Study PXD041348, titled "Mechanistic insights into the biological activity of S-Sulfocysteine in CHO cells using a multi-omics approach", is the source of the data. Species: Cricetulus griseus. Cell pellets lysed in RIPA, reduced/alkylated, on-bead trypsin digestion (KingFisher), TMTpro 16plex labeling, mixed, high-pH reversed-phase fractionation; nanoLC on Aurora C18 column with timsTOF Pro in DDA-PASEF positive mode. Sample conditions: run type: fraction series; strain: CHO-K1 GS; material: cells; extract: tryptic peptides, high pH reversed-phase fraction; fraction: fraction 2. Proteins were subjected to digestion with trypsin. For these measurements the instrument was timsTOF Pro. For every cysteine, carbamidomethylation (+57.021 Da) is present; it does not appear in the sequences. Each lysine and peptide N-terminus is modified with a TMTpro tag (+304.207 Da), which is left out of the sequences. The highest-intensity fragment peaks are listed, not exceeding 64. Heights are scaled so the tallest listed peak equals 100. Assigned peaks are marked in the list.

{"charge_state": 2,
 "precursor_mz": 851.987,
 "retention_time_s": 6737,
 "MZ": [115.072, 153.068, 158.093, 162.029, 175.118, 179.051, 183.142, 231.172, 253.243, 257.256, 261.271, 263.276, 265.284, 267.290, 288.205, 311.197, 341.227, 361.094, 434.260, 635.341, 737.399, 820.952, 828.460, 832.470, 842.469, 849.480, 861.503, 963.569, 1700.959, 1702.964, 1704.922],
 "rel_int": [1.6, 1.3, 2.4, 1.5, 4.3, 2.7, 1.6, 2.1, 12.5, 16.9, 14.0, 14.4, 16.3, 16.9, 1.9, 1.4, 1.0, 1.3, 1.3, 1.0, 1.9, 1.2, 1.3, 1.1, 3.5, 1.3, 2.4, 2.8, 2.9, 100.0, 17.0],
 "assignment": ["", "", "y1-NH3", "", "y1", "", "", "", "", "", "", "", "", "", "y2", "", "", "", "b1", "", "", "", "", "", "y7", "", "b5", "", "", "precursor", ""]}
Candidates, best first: {"ENITVPLQTDLR": "strong, 90%"}
Modifications: only the fixed ones
Matched intensity: 46%
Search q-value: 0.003
Source protein: Serine/threonine-protein kinase/endoribonuclease IRE1 (Ern1, A0A8C2LDU9)
Organism: Cricetulus griseus
Observed mass: 1701.959 Da
Residues whose order the peaks leave open: N2-V5, P6-D10